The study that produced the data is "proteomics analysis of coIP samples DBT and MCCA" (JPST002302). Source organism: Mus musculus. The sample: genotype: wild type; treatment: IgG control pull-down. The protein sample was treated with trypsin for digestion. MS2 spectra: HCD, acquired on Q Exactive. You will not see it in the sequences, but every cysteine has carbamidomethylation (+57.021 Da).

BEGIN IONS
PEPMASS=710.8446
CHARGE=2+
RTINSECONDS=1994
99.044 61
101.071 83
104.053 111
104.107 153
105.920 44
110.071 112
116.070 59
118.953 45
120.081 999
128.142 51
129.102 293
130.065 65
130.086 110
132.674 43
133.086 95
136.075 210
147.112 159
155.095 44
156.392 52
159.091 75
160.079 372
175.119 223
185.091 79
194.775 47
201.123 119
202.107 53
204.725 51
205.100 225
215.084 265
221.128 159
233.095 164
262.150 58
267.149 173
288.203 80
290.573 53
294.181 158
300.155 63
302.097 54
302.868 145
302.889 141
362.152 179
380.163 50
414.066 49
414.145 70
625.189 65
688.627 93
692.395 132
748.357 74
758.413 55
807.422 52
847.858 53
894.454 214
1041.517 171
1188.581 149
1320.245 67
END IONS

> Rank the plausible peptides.
  MTFFSDGELVFK (confidence 0.99)

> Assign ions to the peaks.
immonium M 104.053; immonium F 120.081; y1-H2O 129.102; y1-NH3 130.086; y1 147.112; a2 205.100; b2-H2O 215.084; b2 233.095; y2 294.181; internal GEL 300.155; internal DGE 302.097; b3-H2O 362.152; b3 380.163; y6 692.395; y7 807.422; y8 894.454; y9 1041.517; y10 1188.581